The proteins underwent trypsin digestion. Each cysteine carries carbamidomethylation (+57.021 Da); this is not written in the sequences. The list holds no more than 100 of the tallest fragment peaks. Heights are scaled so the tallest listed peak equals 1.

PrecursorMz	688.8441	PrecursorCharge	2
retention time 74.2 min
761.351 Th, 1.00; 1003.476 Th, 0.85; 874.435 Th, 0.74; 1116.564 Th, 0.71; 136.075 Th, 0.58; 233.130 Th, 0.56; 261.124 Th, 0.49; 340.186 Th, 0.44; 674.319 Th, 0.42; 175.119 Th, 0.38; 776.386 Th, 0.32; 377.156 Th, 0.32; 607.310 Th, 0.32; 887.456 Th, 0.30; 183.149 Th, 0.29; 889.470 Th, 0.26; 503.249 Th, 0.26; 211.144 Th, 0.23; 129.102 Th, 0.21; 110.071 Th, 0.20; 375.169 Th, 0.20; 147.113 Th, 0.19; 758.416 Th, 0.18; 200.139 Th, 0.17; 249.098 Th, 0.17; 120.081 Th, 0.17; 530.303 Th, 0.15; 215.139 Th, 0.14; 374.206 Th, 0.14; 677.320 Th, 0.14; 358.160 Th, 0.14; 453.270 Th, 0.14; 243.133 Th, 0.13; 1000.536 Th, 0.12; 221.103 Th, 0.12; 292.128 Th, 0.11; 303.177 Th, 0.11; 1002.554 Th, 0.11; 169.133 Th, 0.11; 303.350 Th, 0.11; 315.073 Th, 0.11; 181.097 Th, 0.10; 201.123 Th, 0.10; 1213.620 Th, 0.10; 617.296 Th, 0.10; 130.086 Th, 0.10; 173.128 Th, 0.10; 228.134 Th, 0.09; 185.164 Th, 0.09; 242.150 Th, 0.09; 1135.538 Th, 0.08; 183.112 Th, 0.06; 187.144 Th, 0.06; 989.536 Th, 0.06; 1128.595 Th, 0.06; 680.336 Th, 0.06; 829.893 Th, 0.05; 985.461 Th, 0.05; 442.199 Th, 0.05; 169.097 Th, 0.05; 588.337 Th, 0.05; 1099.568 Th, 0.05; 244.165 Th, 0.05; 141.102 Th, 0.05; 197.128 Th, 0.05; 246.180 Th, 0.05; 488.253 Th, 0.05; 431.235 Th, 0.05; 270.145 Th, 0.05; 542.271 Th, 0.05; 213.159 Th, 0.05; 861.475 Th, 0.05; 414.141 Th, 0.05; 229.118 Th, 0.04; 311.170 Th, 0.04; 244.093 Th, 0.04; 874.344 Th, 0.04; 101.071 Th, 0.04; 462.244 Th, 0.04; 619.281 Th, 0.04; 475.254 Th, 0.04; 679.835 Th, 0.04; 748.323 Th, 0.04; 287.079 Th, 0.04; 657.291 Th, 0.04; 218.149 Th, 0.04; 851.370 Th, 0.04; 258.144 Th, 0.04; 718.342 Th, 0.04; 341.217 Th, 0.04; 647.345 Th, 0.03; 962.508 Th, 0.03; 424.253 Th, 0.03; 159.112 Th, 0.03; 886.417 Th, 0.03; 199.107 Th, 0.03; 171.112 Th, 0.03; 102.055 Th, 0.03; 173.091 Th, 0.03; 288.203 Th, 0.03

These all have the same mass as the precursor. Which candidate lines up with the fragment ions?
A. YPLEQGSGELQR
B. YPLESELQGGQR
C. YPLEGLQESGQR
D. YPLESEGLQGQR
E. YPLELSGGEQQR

Option E, YPLELSGGEQQR.

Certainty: confident
Identified fragments:
  175.119 y1
  303.177 y2
  431.235 y3
  617.296 y5
  674.319 y6
  761.351 y7
  874.435 y8
  1003.476 y9
  1116.564 y10
  1213.620 y11
  607.310 y11++
  261.124 b2
  374.206 b3
  503.249 b4
  542.271 y4-H2O
  657.291 y6-NH3
  985.461 y9-H2O
  233.130 a2
  475.254 a4
  679.835 prec-H2O++
  173.128 int(LS-CO)
  183.112 int(LS-H2O)
  183.149 int(PL-CO)
  201.123 int(LS)
  211.144 int(PL)
  215.139 int(LE-CO)
  243.133 int(LE)
  244.093 int(GGE)
  258.144 int(LSG)
  340.186 int(PLE)
  453.270 int(PLEL)
  101.071 immonium Q
  102.055 immonium E
  136.075 immonium Y
  680.336 prec-H2O++ 13C